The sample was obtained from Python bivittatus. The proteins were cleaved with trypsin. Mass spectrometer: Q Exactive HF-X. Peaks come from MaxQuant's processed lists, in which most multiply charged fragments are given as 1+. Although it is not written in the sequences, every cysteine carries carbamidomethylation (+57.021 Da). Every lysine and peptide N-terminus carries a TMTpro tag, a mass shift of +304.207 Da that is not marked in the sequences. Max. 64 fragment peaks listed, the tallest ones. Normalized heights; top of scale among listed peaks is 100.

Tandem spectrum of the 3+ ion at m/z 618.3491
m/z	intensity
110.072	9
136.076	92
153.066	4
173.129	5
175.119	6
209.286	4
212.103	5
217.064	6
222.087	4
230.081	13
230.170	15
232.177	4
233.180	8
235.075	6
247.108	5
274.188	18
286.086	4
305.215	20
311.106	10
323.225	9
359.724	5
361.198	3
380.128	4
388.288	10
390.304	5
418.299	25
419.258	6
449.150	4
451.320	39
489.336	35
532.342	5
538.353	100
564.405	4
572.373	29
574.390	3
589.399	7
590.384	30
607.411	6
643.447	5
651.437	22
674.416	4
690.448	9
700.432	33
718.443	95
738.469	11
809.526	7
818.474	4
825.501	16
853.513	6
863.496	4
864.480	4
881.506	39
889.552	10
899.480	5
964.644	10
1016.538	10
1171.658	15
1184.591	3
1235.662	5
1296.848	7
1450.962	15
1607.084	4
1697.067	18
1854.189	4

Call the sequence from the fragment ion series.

A neutral mass of 1852.025 Da follows from the precursor at m/z 618.3491 with charge 3+.

y series, read from the C-terminus, beginning at water plus a proton (19.018):
y1 451.320: +432.302 = K(+304.21)
y2 538.353: +87.033 = S
y3 651.437: +113.084 = L/I
y4 738.469: +87.032 = S
y5 825.501: +87.032 = S
Gap from the last y ion to MH+: 1027.53 = an unread stretch

b series, N-terminal residue first, counted from a proton (1.007):
b1 418.299: +417.292 = L/I with the terminal +304.21
b2 489.336: +71.037 = A
b3 590.384: +101.048 = T
b4 718.443: +128.059 = Q
b5 881.506: +163.063 = Y

Joining the ladders at b 881.506 and y 825.501: 147.03 = M(+15.99)

The matched peptide reads LATQYM[Oxidation]SSISK and has a calculated mass of 1852.026 Da. The steps do not tell L from I, so the letters chosen there are not shown by the ladders.

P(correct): 99%
Ion assignments: 538.353 = y2; 718.443 = b4; 136.076 = Y immonium; 451.320 = y1; 881.506 = b5; 489.336 = b2; 700.432 = b4-H2O; 590.384 = b3; 572.373 = b3-H2O; 418.299 = b1; 651.437 = y3; 305.215 = tag ion; 825.501 = y5; 738.469 = y4; 311.106 = internal-YM[Oxidation]; 690.448 = a4; 217.064 = internal-M[Oxidation]S-H2O; 853.513 = a5; 235.075 = internal-M[Oxidation]S; 390.304 = a1; 863.496 = b5-H2O; 864.480 = b5-NH3; 1184.591 = b8-H2O